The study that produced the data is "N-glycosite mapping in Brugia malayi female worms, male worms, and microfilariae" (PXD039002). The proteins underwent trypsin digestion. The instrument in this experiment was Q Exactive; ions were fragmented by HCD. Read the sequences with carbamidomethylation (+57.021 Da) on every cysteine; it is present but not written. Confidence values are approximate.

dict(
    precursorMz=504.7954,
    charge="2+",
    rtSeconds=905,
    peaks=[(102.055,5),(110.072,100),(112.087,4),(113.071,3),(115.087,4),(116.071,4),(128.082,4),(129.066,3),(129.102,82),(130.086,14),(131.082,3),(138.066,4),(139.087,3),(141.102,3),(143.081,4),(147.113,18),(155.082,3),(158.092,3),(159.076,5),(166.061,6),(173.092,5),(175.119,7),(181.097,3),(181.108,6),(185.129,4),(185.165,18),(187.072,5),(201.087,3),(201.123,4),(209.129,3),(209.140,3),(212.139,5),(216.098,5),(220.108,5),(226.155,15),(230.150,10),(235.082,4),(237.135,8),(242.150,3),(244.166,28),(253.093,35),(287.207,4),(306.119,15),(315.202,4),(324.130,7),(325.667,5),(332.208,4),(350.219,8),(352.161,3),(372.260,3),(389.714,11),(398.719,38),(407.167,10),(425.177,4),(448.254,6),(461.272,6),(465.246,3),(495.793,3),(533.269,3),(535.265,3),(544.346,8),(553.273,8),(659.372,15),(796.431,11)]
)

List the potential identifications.
IVHDATKPK, probability 99%

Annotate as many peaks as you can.
110.07 imm(H); 129.10 y1-H2O; 130.09 y1-NH3; 147.11 y1; 155.08 internal AT-H2O; 159.08 internal DA-CO; 173.09 internal AT; 185.17 a2; 187.07 internal DA; 209.14 internal VH-CO; 212.14 internal TK-H2O; 226.16 y2-H2O; 230.15 internal TK; 237.14 internal VH; 244.17 y2; 253.09 internal HD; 324.13 internal HDA; 332.21 b3-H2O; 350.22 b3; 352.16 internal VHD; 372.26 y3; 389.71 y7-H2O++; 398.72 y7++; 425.18 internal HDAT; 448.25 y8++; 465.25 b4; 495.79 p-H2O++; 544.35 y5; 659.37 y6; 796.43 y7

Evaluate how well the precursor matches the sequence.
Computed m/z 504.7955, giving -0.1 ppm error.

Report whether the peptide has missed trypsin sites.
Zero missed sites.

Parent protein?
Transketolase (bma-tkt-1, A0A0K0IYT1), residues 492 to 500.